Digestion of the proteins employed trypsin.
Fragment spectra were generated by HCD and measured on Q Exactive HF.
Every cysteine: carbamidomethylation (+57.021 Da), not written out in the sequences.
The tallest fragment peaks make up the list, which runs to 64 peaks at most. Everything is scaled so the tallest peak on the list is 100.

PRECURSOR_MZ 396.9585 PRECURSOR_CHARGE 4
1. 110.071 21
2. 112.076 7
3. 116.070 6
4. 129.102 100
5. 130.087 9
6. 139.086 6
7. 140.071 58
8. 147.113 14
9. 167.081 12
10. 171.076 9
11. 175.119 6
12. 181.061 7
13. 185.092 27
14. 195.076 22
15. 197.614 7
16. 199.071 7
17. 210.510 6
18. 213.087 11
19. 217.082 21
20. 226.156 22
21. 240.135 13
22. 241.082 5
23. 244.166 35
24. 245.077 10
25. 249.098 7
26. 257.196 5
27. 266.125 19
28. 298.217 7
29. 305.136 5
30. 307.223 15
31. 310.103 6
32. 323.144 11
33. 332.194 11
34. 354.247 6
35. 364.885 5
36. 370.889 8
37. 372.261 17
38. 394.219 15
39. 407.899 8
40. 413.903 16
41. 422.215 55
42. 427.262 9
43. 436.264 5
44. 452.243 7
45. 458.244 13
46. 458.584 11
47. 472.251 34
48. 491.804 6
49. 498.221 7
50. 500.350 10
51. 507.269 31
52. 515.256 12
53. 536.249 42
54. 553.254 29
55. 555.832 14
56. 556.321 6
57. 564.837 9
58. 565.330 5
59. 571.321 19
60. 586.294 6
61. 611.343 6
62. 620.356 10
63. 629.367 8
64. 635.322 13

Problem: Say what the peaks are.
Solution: 147.113 y1 +K, 244.166 y2 +P, 372.261 y3 +K, 500.350 y4 +K, 307.223 y5(2+) +L, 436.264 y7(2+) +EE, 564.837 y9(2+) +EK, 458.244 y11(3+) +DE, 213.087 b2 +(pyro)-QT, 129.102 y1-H2O, 130.087 y1-NH3, 226.156 y2-H2O, 354.247 y3-H2O, 427.262 y7-H2O(2+), 491.804 y8-NH3(2+), 555.832 y9-H2O(2+), 556.321 y9-NH3(2+), 620.356 y10-H2O(2+), 195.076 b2-H2O, 310.103 b3-H2O, 185.092 a2

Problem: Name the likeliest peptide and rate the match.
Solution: (pyro)-QTDEEKEELKKPK
Confidence: secure

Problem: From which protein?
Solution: Adipocyte enhancer-binding protein 1 (AEBP1, Q8IUX7), residues 331 to 343.

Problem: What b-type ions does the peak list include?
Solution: b2.

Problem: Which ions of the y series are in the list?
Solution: y1, y2, y3, y4, y5, y7, y9 and y11.